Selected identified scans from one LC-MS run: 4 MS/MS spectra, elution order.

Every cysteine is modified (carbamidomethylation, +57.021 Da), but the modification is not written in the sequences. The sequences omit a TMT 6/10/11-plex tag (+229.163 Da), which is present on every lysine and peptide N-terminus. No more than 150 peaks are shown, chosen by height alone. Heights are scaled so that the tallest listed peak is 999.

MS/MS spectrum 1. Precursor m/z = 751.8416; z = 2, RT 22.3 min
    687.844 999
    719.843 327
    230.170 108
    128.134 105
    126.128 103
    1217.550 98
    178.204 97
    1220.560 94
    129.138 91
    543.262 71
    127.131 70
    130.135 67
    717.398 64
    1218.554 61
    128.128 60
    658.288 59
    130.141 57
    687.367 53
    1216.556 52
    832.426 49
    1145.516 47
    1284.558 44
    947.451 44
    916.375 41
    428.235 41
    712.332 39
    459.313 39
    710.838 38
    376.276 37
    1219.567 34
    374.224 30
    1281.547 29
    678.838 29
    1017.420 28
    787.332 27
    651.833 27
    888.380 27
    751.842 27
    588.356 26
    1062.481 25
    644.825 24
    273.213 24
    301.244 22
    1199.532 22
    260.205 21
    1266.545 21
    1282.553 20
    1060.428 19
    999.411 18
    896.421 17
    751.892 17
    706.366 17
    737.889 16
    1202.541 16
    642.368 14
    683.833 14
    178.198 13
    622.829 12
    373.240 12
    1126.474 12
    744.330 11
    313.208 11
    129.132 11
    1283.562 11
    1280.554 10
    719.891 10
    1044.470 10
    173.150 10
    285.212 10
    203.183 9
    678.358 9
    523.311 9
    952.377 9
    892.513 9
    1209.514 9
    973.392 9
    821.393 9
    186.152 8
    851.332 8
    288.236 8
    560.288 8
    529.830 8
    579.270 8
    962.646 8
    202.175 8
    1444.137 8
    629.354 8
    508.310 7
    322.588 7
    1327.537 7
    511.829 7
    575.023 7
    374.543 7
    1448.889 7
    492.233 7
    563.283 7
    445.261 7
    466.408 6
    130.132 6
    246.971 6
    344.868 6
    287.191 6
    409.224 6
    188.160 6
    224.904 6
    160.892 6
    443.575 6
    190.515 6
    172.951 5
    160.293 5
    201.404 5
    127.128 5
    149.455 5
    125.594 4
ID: M(ox)DDDEEM(ox)K
Estimated confidence: probable, 90%
Also possible: none
Ions assigned:
* 719.843 = p-CH4SO^2
* 230.170 = tag ion
* 128.134 = tag reporter
* 126.128 = tag reporter
* 129.138 = tag reporter
* 543.262 = b3-CH4SO
* 127.131 = tag reporter
* 130.135 = tag reporter
* 717.398 = y4-CH4SO
* 128.128 = tag reporter
* 658.288 = b4-CH4SO
* 130.141 = tag reporter
* 832.426 = y5-CH4SO
* 947.451 = y6-CH4SO
* 916.375 = b6-CH4SO
* 428.235 = b2-CH4SO
* 459.313 = y2-CH4SO
* 376.276 = y1
* 787.332 = b5-CH4SO
* 751.842 = p^2
* 588.356 = y3-CH4SO
* 1062.481 = y7-CH4SO
* 896.421 = y5
* 1126.474 = y7
* 129.132 = tag reporter
* 523.311 = y2
* 851.332 = b5
* 579.270 = a3
* 492.233 = b2
* 130.132 = tag reporter
* 127.128 = tag reporter

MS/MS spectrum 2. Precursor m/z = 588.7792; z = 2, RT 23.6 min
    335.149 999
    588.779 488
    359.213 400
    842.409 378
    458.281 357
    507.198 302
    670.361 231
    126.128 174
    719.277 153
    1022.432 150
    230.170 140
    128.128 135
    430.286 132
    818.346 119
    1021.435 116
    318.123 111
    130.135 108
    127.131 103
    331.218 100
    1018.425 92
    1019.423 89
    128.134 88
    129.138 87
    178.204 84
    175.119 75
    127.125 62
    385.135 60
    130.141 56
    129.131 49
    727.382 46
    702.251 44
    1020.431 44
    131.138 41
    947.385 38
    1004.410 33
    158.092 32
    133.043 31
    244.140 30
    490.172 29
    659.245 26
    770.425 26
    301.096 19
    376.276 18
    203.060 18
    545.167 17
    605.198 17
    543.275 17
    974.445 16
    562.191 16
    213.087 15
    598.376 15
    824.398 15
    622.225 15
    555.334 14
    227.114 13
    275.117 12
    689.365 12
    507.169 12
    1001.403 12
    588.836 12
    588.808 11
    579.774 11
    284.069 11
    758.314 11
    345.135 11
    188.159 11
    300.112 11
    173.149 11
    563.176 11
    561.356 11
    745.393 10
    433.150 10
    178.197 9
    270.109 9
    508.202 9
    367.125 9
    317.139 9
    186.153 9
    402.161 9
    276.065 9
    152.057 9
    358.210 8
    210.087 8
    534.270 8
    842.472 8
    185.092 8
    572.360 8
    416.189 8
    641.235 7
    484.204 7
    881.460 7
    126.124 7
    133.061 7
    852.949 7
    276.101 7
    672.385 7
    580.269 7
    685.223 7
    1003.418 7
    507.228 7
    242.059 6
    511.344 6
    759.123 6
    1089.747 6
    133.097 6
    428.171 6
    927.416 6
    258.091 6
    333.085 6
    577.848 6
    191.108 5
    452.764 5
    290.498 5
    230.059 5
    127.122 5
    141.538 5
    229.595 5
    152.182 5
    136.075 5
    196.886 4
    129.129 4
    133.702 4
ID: EVPDGDCR
Estimated confidence: confident, 99%
Also possible: none
Ions assigned:
* 335.149 = y2
* 588.779 = p^2
* 359.213 = b1
* 842.409 = b6
* 458.281 = b2
* 507.198 = y4
* 670.361 = b4
* 126.128 = tag reporter
* 719.277 = y6
* 230.170 = tag ion
* 128.128 = tag reporter
* 430.286 = a2
* 818.346 = y7
* 318.123 = y2-NH3
* 130.135 = tag reporter
* 127.131 = tag reporter
* 331.218 = a1
* 128.134 = tag reporter
* 129.138 = tag reporter
* 175.119 = y1
* 127.125 = tag reporter
* 385.135 = PDGD internal
* 130.141 = tag reporter
* 129.131 = tag reporter
* 727.382 = b5
* 702.251 = y6-NH3
* 131.138 = tag reporter
* 158.092 = y1-NH3
* 133.043 = C(cam) immonium
* 490.172 = y4-NH3
* 545.167 = PDGDC internal
* 605.198 = y5-NH3
* 213.087 = PD internal
* 824.398 = b6-H2O
* 622.225 = y5
* 555.334 = b3
* 579.774 = p-H2O^2
* 433.150 = y3-NH3
* 270.109 = PDG internal
* 508.202 = y4+i
* 317.139 = y2-H2O
* 276.065 = DC internal
* 185.092 = PD-CO internal
* 126.124 = tag reporter
* 333.085 = GDC internal
* 127.122 = tag reporter
* 129.129 = tag reporter

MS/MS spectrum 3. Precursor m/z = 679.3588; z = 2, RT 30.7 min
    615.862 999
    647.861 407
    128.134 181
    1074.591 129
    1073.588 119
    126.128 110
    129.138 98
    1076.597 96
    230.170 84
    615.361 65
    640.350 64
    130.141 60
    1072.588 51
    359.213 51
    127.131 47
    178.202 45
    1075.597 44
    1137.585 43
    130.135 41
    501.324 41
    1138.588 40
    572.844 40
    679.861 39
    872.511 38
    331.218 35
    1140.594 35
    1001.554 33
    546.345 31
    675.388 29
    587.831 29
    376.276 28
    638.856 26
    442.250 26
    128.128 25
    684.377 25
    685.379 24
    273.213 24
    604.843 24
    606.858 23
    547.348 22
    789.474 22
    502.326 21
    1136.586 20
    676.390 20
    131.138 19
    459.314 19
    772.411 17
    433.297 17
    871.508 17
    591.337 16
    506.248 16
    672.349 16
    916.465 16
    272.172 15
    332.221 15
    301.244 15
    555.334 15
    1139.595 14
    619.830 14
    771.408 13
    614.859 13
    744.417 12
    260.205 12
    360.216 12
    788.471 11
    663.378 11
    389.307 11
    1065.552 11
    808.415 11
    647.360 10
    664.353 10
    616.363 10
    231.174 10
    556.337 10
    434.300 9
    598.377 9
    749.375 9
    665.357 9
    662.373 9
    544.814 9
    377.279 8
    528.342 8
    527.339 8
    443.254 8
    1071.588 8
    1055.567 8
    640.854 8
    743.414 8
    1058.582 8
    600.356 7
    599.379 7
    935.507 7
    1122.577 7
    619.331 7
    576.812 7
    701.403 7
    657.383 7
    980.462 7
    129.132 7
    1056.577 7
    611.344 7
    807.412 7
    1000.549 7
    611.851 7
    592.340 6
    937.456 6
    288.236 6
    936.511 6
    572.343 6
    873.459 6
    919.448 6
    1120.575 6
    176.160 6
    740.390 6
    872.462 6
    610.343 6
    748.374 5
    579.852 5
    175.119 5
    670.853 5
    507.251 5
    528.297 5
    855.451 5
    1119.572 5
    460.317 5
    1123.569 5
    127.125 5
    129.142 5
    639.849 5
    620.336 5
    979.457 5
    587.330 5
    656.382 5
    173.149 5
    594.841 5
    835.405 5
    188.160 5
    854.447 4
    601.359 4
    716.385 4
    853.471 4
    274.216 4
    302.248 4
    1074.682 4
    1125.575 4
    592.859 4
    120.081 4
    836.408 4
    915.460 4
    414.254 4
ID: EM(ox)IESM(ox)K
Estimated confidence: probable, 90%
Also possible: none
Ions assigned:
* 128.134 = tag reporter
* 126.128 = tag reporter
* 129.138 = tag reporter
* 230.170 = tag ion
* 130.141 = tag reporter
* 359.213 = b1
* 127.131 = tag reporter
* 130.135 = tag reporter
* 331.218 = a1
* 546.345 = y3-CH4SO
* 675.388 = y4-CH4SO
* 376.276 = y1
* 442.250 = b2-CH4SO
* 128.128 = tag reporter
* 684.377 = b4-CH4SO
* 547.348 = y3-CH4SO+i
* 676.390 = y4-CH4SO+i
* 131.138 = tag reporter
* 459.314 = y2-CH4SO
* 591.337 = a3
* 506.248 = b2
* 332.221 = a1+i
* 555.334 = b3-CH4SO
* 771.408 = b5-CH4SO
* 360.216 = b1+i
* 788.471 = y5-CH4SO
* 647.360 = p-CH4SO^2
* 231.174 = tag ion+i
* 556.337 = b3-CH4SO+i
* 377.279 = y1+i
* 443.254 = b2-CH4SO+i
* 935.507 = y6-CH4SO
* 619.331 = b3
* 129.132 = tag reporter
* 807.412 = a5
* 592.340 = a3+i
* 936.511 = y6-CH4SO+i
* 610.343 = y3
* 748.374 = b4
* 670.853 = p-NH3^2
* 507.251 = b2+i
* 460.317 = y2-CH4SO+i
* 127.125 = tag reporter
* 129.142 = tag reporter
* 620.336 = b3+i
* 835.405 = b5
* 836.408 = b5+i

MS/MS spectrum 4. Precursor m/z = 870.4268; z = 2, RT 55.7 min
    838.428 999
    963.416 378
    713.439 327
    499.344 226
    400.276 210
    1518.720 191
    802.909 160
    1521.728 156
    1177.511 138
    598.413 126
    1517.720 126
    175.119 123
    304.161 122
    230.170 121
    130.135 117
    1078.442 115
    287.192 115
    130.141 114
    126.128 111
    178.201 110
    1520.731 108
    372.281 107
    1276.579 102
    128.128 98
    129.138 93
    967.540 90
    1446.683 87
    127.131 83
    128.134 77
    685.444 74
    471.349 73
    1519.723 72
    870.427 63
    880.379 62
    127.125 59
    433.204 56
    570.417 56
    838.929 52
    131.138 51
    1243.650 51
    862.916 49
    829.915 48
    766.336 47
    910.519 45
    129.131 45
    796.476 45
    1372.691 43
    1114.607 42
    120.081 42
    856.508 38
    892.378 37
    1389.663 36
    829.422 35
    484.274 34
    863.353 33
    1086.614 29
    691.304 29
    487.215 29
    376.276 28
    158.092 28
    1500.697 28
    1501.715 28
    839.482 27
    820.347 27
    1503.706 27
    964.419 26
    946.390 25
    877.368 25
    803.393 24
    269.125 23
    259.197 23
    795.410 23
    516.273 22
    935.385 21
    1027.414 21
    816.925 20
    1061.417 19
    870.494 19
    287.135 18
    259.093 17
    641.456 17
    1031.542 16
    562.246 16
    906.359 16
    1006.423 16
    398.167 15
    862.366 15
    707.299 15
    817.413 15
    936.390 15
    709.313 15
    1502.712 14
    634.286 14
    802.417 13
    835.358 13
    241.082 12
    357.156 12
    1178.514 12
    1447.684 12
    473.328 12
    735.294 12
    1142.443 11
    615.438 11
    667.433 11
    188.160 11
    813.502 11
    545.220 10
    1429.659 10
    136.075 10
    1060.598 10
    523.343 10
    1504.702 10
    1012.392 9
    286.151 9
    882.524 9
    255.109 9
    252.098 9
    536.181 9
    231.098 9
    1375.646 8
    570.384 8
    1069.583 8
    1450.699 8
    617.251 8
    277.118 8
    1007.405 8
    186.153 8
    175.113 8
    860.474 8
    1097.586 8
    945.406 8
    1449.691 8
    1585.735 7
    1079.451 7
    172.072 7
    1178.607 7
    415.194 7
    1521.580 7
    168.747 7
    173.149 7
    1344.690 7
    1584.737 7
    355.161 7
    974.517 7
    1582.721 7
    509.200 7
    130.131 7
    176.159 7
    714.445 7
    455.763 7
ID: GLVVDM(ox)NGFEEER
Estimated confidence: confident, 99%
Also possible: none
Ions assigned:
* 838.428 = p-CH4SO^2
* 963.416 = y8-CH4SO
* 713.439 = b5
* 499.344 = b3
* 400.276 = b2
* 1177.511 = y10-CH4SO
* 598.413 = b4
* 175.119 = y1
* 304.161 = y2
* 230.170 = tag ion
* 130.135 = tag reporter
* 1078.442 = y9-CH4SO
* 287.192 = b1
* 130.141 = tag reporter
* 126.128 = tag reporter
* 372.281 = a2
* 1276.579 = y11-CH4SO
* 128.128 = tag reporter
* 129.138 = tag reporter
* 967.540 = b8-CH4SO
* 127.131 = tag reporter
* 128.134 = tag reporter
* 685.444 = a5
* 471.349 = a3
* 870.427 = p^2
* 880.379 = y7
* 127.125 = tag reporter
* 433.204 = y3
* 570.417 = a4
* 838.929 = p-CH4SO^2+i
* 131.138 = tag reporter
* 1243.650 = b10-CH4SO
* 766.336 = y6
* 910.519 = b7-CH4SO
* 129.131 = tag reporter
* 796.476 = b6-CH4SO
* 1372.691 = b11-CH4SO
* 1114.607 = b9-CH4SO
* 120.081 = F immonium
* 1389.663 = y12-CH4SO
* 863.353 = y7-NH3
* 691.304 = y5-H2O
* 158.092 = y1-NH3
* 964.419 = y8-CH4SO+i
* 259.197 = a1
* 1027.414 = y8
* 287.135 = y2-NH3
* 1031.542 = b8
* 562.246 = y4
* 862.366 = y7-H2O
* 709.313 = y5
* 1178.514 = y10-CH4SO+i
* 1142.443 = y9
* 545.220 = y4-NH3
* 286.151 = y2-H2O
* 860.474 = b6
* 1079.451 = y9-CH4SO+i
* 1178.607 = b9
* 415.194 = y3-H2O
* 974.517 = b7
* 130.131 = tag reporter
* 714.445 = b5+i

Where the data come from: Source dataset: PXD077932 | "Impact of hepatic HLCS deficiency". Sample: Mus musculus. Sample details: run type: fraction series; material: liver; genotype: Hlcs floxed; time: 24 h fasted; tmt mix: eGFP-injected control and iCre-injected Hlcs liver knockout; fraction: 20. Enzyme: trypsin. The instrument in this experiment was Orbitrap Fusion Lumos; ions were fragmented by HCD.